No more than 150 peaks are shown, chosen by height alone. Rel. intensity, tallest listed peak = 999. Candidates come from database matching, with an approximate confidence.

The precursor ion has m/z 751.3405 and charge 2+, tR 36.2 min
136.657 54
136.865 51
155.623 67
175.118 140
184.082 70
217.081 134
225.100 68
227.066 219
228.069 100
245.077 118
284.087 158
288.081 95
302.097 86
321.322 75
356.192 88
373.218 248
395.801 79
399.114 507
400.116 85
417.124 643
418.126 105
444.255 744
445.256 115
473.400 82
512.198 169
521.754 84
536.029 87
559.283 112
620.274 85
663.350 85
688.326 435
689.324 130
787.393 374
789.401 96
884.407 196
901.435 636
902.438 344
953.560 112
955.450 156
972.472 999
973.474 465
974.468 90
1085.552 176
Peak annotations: 175.118 = y(1) +R | 373.218 = y(3) +PT | 444.255 = y(4) +A | 559.283 = y(5) +D | 688.326 = y(6) +E | 787.393 = y(7) +V | 901.435 = y(8) +N | 972.472 = y(9) +A | 1085.552 = y(10) +L | 245.077 = b(2) +[+42.0106]-SD | 302.097 = b(3) +G | 417.124 = b(4) +D | 356.192 = y(3)-17 | 884.407 = y(8)-17 | 955.450 = y(9)-17 | 227.066 = b(2)-18 | 284.087 = b(3)-18 | 399.114 = b(4)-18 | 512.198 = b(5)-18 | 217.081 = a(2) | 288.081 = internal-DGD | 400.116 = b(4)-18 M+1 | 418.126 = b(4) M+1 | 445.256 = y(4) M+1 | 689.324 = y(6) M+1 | 902.438 = y(8) M+1 | 973.474 = y(9) M+1
First choice: [+42.0106]-SDGDLANVEDAPTR
Confidence: 0.75
Measured neutral mass: 1500.666 Da

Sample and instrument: The biological material was derived from Flavobacterium johnsoniae UW101. Conditions of this sample: strain: UW101; extract: SDS-PAGE gel bands, trypsin digest. Cleaved with trypsin. Spectra were acquired on Orbitrap Fusion Lumos.